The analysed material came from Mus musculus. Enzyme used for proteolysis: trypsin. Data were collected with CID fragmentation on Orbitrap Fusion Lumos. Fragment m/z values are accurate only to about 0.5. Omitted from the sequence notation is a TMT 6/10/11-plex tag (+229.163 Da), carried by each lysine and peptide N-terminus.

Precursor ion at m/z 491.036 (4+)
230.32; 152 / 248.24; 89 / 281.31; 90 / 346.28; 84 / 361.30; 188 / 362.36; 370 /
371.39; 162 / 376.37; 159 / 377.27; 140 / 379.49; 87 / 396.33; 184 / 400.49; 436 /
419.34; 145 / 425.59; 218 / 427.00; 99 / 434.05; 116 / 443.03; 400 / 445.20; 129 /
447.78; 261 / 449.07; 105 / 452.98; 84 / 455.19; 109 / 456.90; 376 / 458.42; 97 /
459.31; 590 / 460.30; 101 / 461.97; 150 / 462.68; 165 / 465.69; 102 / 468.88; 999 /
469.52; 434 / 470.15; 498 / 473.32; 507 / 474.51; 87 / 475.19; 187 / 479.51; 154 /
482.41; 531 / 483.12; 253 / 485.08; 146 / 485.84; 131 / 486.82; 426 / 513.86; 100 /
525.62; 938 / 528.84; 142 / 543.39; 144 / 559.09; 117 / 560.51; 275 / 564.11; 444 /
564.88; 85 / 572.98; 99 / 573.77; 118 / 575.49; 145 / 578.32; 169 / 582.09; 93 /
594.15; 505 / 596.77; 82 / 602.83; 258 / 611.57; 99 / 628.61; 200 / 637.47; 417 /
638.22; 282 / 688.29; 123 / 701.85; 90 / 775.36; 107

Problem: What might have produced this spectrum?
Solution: MQAQSHLHGIKPR
Posterior probability: 99%

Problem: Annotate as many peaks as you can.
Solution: b1 = 361.30, y5^2 = 400.49, b6^2 = 456.90, y6^2 = 468.88, parent-H2O^4 = 486.82, y7^2 = 525.62, b11^3 = 564.11, b8^2 = 582.09, y8^2 = 594.15, y9^2 = 637.47, b4 = 688.29, b5 = 775.36

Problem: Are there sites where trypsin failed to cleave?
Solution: It has none.

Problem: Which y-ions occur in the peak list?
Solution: y5, y6, y7, y8 and y9.

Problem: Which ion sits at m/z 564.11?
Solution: m/z: 564.11 | Ion: b11^3 | Description: the first 11 residues (MQAQSHLHGIK), charge 3+